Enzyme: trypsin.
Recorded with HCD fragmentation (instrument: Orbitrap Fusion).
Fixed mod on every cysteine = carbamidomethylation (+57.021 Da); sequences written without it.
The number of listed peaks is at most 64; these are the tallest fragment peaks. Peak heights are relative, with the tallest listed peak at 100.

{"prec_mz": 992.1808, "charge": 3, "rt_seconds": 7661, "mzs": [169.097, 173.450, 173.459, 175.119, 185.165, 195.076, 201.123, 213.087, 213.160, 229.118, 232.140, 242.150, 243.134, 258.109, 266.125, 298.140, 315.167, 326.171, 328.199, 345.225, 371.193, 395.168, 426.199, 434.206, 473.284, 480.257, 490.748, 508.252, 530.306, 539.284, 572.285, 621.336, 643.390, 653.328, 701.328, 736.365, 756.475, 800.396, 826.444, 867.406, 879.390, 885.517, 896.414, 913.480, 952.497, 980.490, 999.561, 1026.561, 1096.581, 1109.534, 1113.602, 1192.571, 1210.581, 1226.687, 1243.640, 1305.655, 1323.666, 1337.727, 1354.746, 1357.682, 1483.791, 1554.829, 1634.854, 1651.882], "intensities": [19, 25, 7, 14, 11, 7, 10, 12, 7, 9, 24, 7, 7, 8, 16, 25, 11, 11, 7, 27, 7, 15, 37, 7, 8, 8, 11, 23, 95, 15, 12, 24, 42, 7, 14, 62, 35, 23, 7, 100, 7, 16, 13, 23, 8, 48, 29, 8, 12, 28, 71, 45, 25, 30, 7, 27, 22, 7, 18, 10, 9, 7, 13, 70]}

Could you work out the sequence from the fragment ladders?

The neutral mass calculated from the precursor m/z 992.1808 and charge 3+ is 2973.521 Da.

y ladder from the C-terminus, baseline water + proton = 19.018:
y1 175.119: +156.101 = R
y2 232.140: +57.021 = G
y3 345.225: +113.085 = L/I
y4 473.284: +128.059 = Q
y5 530.306: +57.022 = G
y6 643.390: +113.084 = L/I
y7 756.475: +113.085 = L/I
y8 885.517: +129.042 = E
y9 999.561: +114.044 = N
y10 1113.602: +114.041 = N
y11 1226.687: +113.085 = L/I
y12 1354.746: +128.059 = Q
y13 1483.791: +129.045 = E
y14 1554.829: +71.038 = A
y15 1651.882: +97.053 = P
Subtract the last y ion from the whole peptide (MH+): 1322.65 = unidentified residues

With a proton (1.007) as the starting point, the b ladder from the N-terminus reads:
b2 266.125: +265.118 = perhaps H + Q (order unknown)
b3 395.168: +129.043 = E
b4 508.252: +113.084 = L/I
b5 621.336: +113.084 = L/I
b6 736.365: +115.029 = D
b7 867.406: +131.041 = M
b8 980.490: +113.084 = L/I
b9 1109.534: +129.044 = E
b10 1210.581: +101.047 = T
b11 1323.666: +113.085 = L/I

Sequence with mass gaps: [265.118 Da]ELLDMLETLPAEQLNNELLGQLGR. L = Leu or Ile.

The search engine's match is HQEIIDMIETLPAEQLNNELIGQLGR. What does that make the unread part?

HQ accounts for the 265.118 gap (calc. 265.117).
The whole peptide comes to 2973.523 Da, against 2973.521 measured.

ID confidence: almost certain, 99%
Fragment matches:
ion	m/z
y1	175.12
y2	232.14
y3	345.23
y4	473.28
y5	530.31
y6	643.39
y7	756.48
y8	885.52
y9	999.56
y10	1113.60
y11	1226.69
y12	1354.75
y13	1483.79
y14	1554.83
y15	1651.88
y15 2+	826.44
b2	266.13
b3	395.17
b4	508.25
b5	621.34
b6	736.37
b7	867.41
b7 2+	434.21
b8	980.49
b8 2+	490.75
b9	1109.53
b10	1210.58
b11	1323.67
y3-NH3	328.20
y10-NH3	1096.58
y12-NH3	1337.73
y15-NH3	1634.85
b10-H2O	1192.57
b11-H2O	1305.66
b11-H2O 2+	653.33
a4	480.26
a8	952.50
PA internal	169.10
ID-CO internal	201.12
ID internal	229.12
QL internal	242.15
EI internal	243.13
QE internal	258.11
PAE internal	298.14
QEI internal	371.19
PAEQ internal	426.20
PAEQL internal	539.28